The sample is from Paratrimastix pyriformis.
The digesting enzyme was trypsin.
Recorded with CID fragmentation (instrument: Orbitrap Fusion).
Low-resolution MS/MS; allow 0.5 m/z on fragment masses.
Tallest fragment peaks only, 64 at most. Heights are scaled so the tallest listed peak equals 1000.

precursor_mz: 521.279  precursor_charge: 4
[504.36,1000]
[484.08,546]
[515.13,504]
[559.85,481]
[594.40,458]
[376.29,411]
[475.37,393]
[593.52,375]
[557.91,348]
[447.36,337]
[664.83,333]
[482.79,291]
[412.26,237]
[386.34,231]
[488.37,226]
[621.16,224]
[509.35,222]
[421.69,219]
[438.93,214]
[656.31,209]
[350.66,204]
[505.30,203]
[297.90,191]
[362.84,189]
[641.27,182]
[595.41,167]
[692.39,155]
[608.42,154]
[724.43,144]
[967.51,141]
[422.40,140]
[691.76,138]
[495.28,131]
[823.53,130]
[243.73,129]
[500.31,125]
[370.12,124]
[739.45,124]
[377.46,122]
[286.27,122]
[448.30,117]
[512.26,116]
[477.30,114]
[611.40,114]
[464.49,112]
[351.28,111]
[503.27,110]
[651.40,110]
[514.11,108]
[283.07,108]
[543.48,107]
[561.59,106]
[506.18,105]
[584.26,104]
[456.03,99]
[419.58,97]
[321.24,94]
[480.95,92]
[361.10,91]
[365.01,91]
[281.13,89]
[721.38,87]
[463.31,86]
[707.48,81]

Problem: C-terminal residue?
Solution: R = arginine.

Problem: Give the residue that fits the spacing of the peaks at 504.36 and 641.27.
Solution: A residue mass of 137.06, that of histidine (H), matches the observed gap of 136.91.

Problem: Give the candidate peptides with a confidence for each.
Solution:
1. [+229.1629]-FHGEAAFEPLIHSLER (confidence 99%)

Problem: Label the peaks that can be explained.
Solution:
- y4, 504.36
- y5, 641.27
- y8²⁺, 482.79
- y10²⁺, 621.16
- b4²⁺, 350.66
- b5²⁺, 386.34
- b6²⁺, 421.69
- b7²⁺, 495.28
- b8²⁺, 559.85
- b9²⁺, 608.42
- b10²⁺, 664.83
- b11²⁺, 721.38
- b3²⁺ or y2-H2O, 286.27
- y4 iso1, 505.30

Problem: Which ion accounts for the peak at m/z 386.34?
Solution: Ion: b5²⁺. m/z: 386.34. Corresponds to the first 5 residues (FHGEA), charge 2+.